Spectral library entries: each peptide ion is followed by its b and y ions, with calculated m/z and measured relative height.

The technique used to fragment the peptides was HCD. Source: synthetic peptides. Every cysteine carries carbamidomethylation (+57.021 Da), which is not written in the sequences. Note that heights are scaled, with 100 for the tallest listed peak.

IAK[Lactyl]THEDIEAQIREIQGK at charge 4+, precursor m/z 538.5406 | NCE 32
<peaks>
(147.113,18) = y1
(185.128,18) = b2
(204.134,17) = y2
(312.179,4) = b5^2+
(332.193,1) = y3
(365.714,1) = y6^2+
(376.701,3) = b6^2+
(385.245,5) = b3
(422.256,3) = y7^2+
(434.214,4) = b7^2+
(445.277,2) = y4
(486.285,2) = y8^2+
(486.292,2) = b4
(510.270,1) = y13^3+
(521.804,8) = y9^2+
(555.277,1) = b9^2+
(555.957,10) = y14^3+
(569.628,2) = b14^3+
(574.320,1) = y5
(586.325,6) = y10^2+
(589.639,9) = y15^3+
(642.867,6) = y11^2+
(654.825,1) = b11^2+
(656.345,29) = y16^3+
(680.024,100) = y17^3+
(700.381,9) = y12^2+
(711.367,1) = b12^2+
(730.421,3) = y6
(764.902,11) = y13^2+
(833.431,8) = y14^2+
(853.939,6) = b14^2+
(867.421,5) = b7
(883.955,17) = y15^2+
(971.563,3) = y8
(980.505,1) = b8
(1042.600,1) = y9
(1180.584,1) = b10
(1528.797,2) = y13
</peaks>

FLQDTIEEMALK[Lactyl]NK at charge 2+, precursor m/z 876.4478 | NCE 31
<peaks>
(147.113,20) = y1
(261.156,100) = y2
(261.160,100) = b2
(389.218,21) = b3
(461.272,73) = y3
(504.245,16) = b4
(574.305,3) = y9^2+
(574.356,31) = y4
(605.293,17) = b5
(645.393,38) = y5
(682.342,3) = y11^2+
(718.377,4) = b6
(746.372,1) = y12^2+
(746.374,1) = b12^2+
(776.433,42) = y6
(847.420,6) = b7
(905.476,42) = y7
(976.462,5) = b8
(1034.519,72) = y8
(1147.603,22) = y9
(1248.650,31) = y10
(1363.677,28) = y11
(1491.736,12) = y12
(1491.740,12) = b12
</peaks>

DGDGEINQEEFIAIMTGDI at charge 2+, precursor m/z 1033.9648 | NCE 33
<peaks>
(132.102,48) = y1
(173.056,26) = b2
(247.129,92) = y2
(288.083,25) = b3
(304.150,31) = y3
(345.104,22) = b4
(405.198,75) = y4
(474.147,85) = b5
(536.238,72) = y5
(587.231,35) = b6
(701.274,19) = b7
(829.332,21) = b8
(958.375,32) = b9
(1087.417,80) = b10
(1234.486,100) = b11
(1418.607,41) = b13
</peaks>

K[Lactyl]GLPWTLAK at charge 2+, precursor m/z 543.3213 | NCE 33
<peaks>
(147.113,20) = y1
(218.150,16) = y2
(258.145,64) = b2
(331.234,12) = y3
(358.211,7) = y6^2+
(371.229,77) = b3
(414.753,1) = y7^2+
(432.282,17) = y4
(470.269,4) = b8^2+
(618.361,9) = y5
(715.414,100) = y6
(755.409,3) = b6
(828.498,16) = y7
(868.493,1) = b7
(885.519,28) = y8
</peaks>

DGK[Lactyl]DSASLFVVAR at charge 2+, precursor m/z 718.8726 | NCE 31
<peaks>
(173.056,8) = b2
(175.119,36) = y1
(246.156,15) = y2
(345.224,38) = y3
(373.172,88) = b3
(444.293,18) = y4
(475.277,4) = y9^2+
(488.199,22) = b4
(575.231,5) = b5
(591.361,38) = y5
(596.298,2) = b11^2+
(631.817,3) = b12^2+
(661.359,4) = y12^2+
(704.445,17) = y6
(733.300,2) = b7
(791.477,56) = y7
(846.384,1) = b8
(862.515,25) = y8
(949.547,69) = y9
(1064.573,100) = y10
(1191.589,8) = b11
(1262.626,1) = b12
(1321.711,3) = y12
</peaks>

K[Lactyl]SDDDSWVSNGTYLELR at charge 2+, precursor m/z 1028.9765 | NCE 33
<peaks>
(175.119,19) = y1
(288.155,16) = b2
(288.203,25) = y2
(403.182,11) = b3
(417.246,9) = y3
(518.209,11) = b4
(530.330,10) = y4
(633.236,11) = b5
(693.393,10) = y5
(720.268,4) = b6
(794.441,5) = y6
(851.462,23) = y7
(906.348,3) = b7
(965.505,23) = y8
(1052.537,100) = y9
(1151.605,57) = y10
(1337.685,24) = y11
(1424.717,19) = y12
(1539.744,7) = y13
(1654.771,6) = y14
(1769.798,5) = y15
(1856.830,3) = y16
</peaks>

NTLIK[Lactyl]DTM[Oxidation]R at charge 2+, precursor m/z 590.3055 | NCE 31
<peaks>
(175.119,69) = y1
(216.098,98) = b2
(322.154,12) = y2
(329.182,51) = b3
(369.676,5) = y5^2+
(423.202,30) = y3
(426.218,10) = y6^2+
(442.266,7) = b4
(482.760,5) = y7^2+
(533.284,12) = y8^2+
(538.229,34) = y4
(642.382,1) = b5
(738.345,100) = y5
(851.429,76) = y6
(964.513,40) = y7
(1065.561,3) = y8
</peaks>

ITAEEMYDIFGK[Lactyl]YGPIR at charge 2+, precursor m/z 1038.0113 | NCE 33
<peaks>
(175.119,19) = y1
(215.139,12) = b2
(286.176,4) = b3
(288.203,2) = y2
(385.256,12) = y3
(415.219,10) = b4
(442.277,37) = y4
(505.277,1) = y8^2+
(544.261,10) = b5
(605.341,37) = y5
(675.302,5) = b6
(805.457,13) = y6
(838.365,2) = b7
(862.478,70) = y7
(953.392,6) = b8
(1009.547,100) = y8
(1066.476,1) = b9
(1122.631,56) = y9
(1237.658,77) = y10
(1400.721,75) = y11
(1531.761,38) = y12
(1660.804,20) = y13
(1789.847,7) = y14
(1860.884,6) = y15
(1961.931,1) = y16
</peaks>

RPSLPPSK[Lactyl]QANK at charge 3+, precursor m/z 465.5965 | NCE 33
<peaks>
(131.081,3) = y2^2+
(147.113,32) = y1
(254.161,5) = b2
(261.156,9) = y2
(276.169,7) = b5^2+
(332.193,8) = y3
(341.193,12) = b3
(454.277,100) = b4
(471.256,7) = y8^2+
(660.367,6) = y5
(747.400,14) = y6
(844.452,28) = y7
(941.505,3) = y8
</peaks>

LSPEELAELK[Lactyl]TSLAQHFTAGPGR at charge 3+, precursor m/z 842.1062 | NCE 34
<peaks>
(175.119,100) = y1
(201.123,50) = b2
(232.140,8) = y2
(298.176,38) = b3
(386.215,56) = y4
(421.717,16) = y8^2+
(457.252,30) = y5
(556.261,12) = b5
(558.299,60) = y6
(577.807,19) = y11^2+
(671.847,46) = y13^2+
(705.368,62) = y7
(771.905,46) = y14^2+
(828.447,61) = y15^2+
(892.968,49) = y16^2+
(910.475,12) = b16^2+
(928.487,89) = y17^2+
(970.485,51) = y9
(982.509,25) = b9
(985.029,28) = y18^2+
(1041.522,85) = y10
(1049.550,44) = y19^2+
(1070.052,74) = b19^2+
(1114.071,17) = y20^2+
(1154.607,29) = y11
(1162.598,27) = y21^2+
(1206.114,15) = y22^2+
(1241.639,61) = y12
(1342.686,69) = y13
(1542.802,17) = y14
(1784.929,11) = y16
</peaks>